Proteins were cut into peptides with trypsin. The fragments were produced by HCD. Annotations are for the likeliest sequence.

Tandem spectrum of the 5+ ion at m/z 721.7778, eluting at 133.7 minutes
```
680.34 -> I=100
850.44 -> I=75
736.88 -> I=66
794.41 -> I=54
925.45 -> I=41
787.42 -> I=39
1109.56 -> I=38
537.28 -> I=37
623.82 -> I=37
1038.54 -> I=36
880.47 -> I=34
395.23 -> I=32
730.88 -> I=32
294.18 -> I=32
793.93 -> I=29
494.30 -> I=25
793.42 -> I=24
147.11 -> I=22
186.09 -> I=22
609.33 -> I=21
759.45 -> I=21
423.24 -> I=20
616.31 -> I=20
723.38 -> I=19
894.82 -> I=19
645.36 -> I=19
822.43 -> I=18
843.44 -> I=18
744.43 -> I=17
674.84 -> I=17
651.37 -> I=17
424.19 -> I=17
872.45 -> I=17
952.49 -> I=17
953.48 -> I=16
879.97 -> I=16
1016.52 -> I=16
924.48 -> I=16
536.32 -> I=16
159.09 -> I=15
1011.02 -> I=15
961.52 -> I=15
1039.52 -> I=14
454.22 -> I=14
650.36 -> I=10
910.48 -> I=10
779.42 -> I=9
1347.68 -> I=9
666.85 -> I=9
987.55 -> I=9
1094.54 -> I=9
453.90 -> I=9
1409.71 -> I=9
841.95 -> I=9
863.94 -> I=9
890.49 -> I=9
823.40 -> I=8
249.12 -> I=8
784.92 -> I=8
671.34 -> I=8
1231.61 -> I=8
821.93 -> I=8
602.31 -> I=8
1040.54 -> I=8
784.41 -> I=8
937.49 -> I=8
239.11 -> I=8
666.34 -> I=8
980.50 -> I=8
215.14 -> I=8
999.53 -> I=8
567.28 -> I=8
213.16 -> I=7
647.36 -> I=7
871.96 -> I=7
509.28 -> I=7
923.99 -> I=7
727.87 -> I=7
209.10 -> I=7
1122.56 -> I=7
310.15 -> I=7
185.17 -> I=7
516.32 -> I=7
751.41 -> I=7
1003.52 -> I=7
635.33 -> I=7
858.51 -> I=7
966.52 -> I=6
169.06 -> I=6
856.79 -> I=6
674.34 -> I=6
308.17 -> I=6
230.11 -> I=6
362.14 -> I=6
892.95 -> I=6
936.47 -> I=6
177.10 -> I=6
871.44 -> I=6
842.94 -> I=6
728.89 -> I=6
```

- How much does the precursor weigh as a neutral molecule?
  3603.853 Da = 5 × (m/z − 1.00728).

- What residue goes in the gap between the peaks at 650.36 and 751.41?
  Observed difference: 101.05. Matching residue: threonine (T). Residue mass: 101.05.

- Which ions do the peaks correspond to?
  147.11 -> y1, 186.09 -> internal QG, 209.10 -> internal HA, 215.14 -> internal IT, 230.11 -> b2, 239.11 -> internal TH, 249.12 -> internal TF, 294.18 -> y2, 308.17 -> internal GHL, 310.15 -> internal THA, 395.23 -> y3, 423.24 -> internal LTHA, 424.19 -> b4, 453.90 -> b12^3, 454.22 -> y8-18^2, 494.30 -> y4, 509.28 -> a5, 537.28 -> b5, 609.33 -> y5, 616.31 -> b11^2, 623.82 -> y11^2, 635.33 -> b18^3, 650.36 -> b6, 671.34 -> b12-18^2, 674.34 -> y12^2, 680.34 -> b12^2, 727.87 -> b13-18^2, 730.88 -> y13^2, 736.88 -> b13^2, 751.41 -> b7, 784.41 -> b14-18^2, 787.42 -> y14^2, 793.42 -> b14^2, 793.93 -> b14^2 M+1, 794.41 -> y7, 821.93 -> b15^2, 842.94 -> y15-17^2, 850.44 -> b16^2, 871.44 -> y16-17^2, 879.97 -> y16^2, 880.47 -> y16^2 M+1, 923.99 -> b17^2, 924.48 -> b17^2 M+1, 925.45 -> y8, 952.49 -> b18^2, 961.52 -> b9-18, 999.53 -> b28^3, 1016.52 -> b19^2, 1038.54 -> y9, 1094.54 -> b10, 1109.56 -> y10, 1231.61 -> b11, 1347.68 -> y12

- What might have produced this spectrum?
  {"TQGHLITVEDHQLLGGFGQILTHALMNADVTFK": 0.99}

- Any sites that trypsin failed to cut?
  It has none.